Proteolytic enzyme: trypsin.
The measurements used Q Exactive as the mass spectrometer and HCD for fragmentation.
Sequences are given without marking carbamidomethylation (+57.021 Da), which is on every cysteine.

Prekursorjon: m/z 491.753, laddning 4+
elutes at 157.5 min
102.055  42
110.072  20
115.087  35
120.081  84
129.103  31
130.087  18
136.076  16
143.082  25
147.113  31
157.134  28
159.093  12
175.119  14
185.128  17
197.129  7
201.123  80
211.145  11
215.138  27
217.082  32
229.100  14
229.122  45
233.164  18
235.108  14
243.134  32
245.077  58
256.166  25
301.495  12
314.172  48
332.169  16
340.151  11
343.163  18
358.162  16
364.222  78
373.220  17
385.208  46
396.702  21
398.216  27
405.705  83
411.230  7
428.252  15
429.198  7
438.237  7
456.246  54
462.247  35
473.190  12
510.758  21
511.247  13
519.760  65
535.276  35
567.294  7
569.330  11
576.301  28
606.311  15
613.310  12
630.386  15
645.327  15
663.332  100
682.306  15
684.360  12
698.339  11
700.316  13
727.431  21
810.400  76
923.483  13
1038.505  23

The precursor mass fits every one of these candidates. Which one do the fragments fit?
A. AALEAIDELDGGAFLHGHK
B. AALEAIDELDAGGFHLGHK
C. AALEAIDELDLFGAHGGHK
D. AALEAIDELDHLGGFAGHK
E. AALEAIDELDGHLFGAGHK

Candidate C.

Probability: 99%
Identified fragments: E immonium = 102.055, H immonium = 110.072, a2 = 115.087, F immonium = 120.081, y1-H2O = 129.103, y1-NH3 = 130.087, b2 = 143.082, y1 = 147.113, int. AL-CO = 157.134, int. AL = 185.128, int. LE-CO = 215.138, int. DE-CO = 217.082, int. LE = 243.134, int. DE = 245.077, b3 = 256.166, int. ALE = 314.172, y7^2 = 332.169, int. IDE-H2O = 340.151, int. IDE = 358.162, b4 = 385.208, y4 = 398.216, y8^2 = 405.705, a5 = 428.252, int. EAID = 429.198, b5-H2O = 438.237, b5 = 456.246, y9^2 = 462.247, int. DELD = 473.190, y10-H2O^2 = 510.758, y10-NH3^2 = 511.247, y10^2 = 519.760, y5 = 535.276, y11-H2O^2 = 567.294, b6 = 569.330, y11^2 = 576.301, y6 = 606.311, y7 = 663.332, b7 = 684.360, y13^2 = 698.339, y8 = 810.400, y9 = 923.483, y10 = 1038.505